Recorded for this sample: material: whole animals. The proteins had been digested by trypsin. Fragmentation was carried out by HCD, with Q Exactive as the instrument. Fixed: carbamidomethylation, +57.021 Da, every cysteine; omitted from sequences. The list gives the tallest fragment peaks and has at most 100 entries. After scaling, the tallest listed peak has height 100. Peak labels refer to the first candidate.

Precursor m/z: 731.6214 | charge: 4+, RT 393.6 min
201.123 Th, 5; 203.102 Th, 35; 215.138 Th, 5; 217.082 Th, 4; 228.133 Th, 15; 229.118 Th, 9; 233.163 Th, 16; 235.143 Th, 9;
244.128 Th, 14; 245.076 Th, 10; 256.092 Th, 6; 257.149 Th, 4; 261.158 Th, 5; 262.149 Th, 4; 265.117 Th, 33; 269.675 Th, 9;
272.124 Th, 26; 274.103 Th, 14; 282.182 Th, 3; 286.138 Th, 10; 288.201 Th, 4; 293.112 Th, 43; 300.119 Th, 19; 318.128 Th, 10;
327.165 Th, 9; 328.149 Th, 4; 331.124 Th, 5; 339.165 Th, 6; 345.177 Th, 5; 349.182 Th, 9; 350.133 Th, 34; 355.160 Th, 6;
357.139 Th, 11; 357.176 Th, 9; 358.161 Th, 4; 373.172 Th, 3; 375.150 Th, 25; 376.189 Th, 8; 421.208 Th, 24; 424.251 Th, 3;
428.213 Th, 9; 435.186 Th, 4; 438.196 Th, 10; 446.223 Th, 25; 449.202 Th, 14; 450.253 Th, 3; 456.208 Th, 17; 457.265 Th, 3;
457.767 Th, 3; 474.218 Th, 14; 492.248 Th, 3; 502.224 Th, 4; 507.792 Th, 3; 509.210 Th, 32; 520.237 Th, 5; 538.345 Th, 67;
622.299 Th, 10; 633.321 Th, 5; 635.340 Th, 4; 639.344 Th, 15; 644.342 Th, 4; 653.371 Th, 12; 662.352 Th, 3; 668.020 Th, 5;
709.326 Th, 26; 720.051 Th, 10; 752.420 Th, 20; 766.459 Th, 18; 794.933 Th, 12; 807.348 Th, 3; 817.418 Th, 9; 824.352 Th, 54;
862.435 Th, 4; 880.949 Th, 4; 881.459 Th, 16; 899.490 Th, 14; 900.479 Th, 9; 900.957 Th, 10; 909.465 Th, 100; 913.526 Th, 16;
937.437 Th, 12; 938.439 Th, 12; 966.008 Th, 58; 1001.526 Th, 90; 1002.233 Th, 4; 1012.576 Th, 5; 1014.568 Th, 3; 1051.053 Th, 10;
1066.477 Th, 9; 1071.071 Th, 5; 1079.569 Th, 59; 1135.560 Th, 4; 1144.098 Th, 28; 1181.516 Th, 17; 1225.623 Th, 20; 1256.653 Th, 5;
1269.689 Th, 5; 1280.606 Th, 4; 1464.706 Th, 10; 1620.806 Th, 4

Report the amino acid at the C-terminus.
It is arginine (R).

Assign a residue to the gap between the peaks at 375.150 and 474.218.
The gap is 99.068, which matches valine (V), residue mass 99.068.

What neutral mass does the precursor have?
The calculation (m/z − 1.00728) × 4 returns 2922.456 Da.

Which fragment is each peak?
y2 +LR 288.201 | y4 +HI 538.345 | y4(2+) 269.675 | y5 +D 653.371 | y6 +I 766.459 | y7 +F 913.526 | y7(2+) 457.265 | y8 +T 1014.568 | y8(2+) 507.792 | y11 +PGT 1269.689 | y13(2+) +RY 794.933 | y15(2+) +GD 880.949 | y16(2+) +G 909.465 | y17(2+) +I 966.008 | y17(3+) 644.342 | y18(2+) +A 1001.526 | y18(3+) 668.020 | y19(2+) +V 1051.053 | y20(2+) +G 1079.569 | y20(3+) 720.051 | y21(2+) +E 1144.098 | y22(2+) +Y 1225.623 | y22(3+) 817.418 | b2 +TT 203.102 | b3 +D 318.128 | b4 +G 375.150 | b5 +V 474.218 | y16-NH3(2+) 900.957 | b3-H2O 300.119 | b4-H2O 357.139 | b5-H2O 456.208 | a5 446.223 | internal ID-CO 201.123 | internal TD 217.082 | internal GVA 228.133 | internal ID 229.118 | internal FI-CO 233.163 | internal TDG-H2O 256.092 | internal FI 261.158 | internal YE-CO 265.117 | internal DGV 272.124 | internal TDG 274.103 | internal EGV 286.138 | internal YE 293.112 | internal YEG 350.133 | internal EGVA 357.176 | internal TDGV 373.172 | internal DGVY 435.186 | internal GVYE 449.202 | y7(2+) M+1 457.767

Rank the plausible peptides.
TTDGVYEGVAIGGDRYPGTTFIDHILR (prob. 99%)
Looks chimeric with: DNKPAIIFIDEIDSLCSSR (3+, m/z 731.70): y2 262.149 | y3 349.182 | y4 509.210 | y5 622.299 | b6 639.344 | y6 709.326 | y7 824.352 | b8 899.490 | y8 937.437 | b9 1012.576 | y9 1066.477 | b11 1256.653